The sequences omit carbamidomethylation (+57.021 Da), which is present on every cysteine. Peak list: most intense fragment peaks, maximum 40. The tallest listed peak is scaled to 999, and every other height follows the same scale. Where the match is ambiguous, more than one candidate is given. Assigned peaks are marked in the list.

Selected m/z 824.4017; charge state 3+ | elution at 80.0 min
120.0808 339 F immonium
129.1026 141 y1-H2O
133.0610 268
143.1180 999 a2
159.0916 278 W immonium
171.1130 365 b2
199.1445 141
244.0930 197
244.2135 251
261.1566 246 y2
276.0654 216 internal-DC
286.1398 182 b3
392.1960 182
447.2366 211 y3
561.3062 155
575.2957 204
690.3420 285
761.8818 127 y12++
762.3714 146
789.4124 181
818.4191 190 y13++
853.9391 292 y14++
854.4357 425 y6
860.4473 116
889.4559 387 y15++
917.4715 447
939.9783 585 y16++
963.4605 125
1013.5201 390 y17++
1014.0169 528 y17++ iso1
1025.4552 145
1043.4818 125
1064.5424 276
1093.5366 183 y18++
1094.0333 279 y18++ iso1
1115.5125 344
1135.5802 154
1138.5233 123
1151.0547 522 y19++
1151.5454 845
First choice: AVDCFTAALSVRPNDYLMWNK
P(correct): 0.99
Monoisotopic mass: 2470.1773 Da | Explained intensity: 59% | Cleavages seen: 11 of 20 | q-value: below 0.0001 | Organism: Mus musculus | Observed mass: 2470.183 Da | Order not fixed by the main ion series: A1-V2, S10-D15, Y16-M18, N20-K21

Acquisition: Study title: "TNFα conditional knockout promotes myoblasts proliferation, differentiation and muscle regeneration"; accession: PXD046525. The specimen is from Mus musculus. Sample details: material: primary myoblasts; genotype: floxed control (Tnf flox); time: 2 days differentiation; extract: cytoplasmic protein fraction. Peptides were produced with trypsin as the protease. Recorded with HCD fragmentation (instrument: Orbitrap Exploris 480).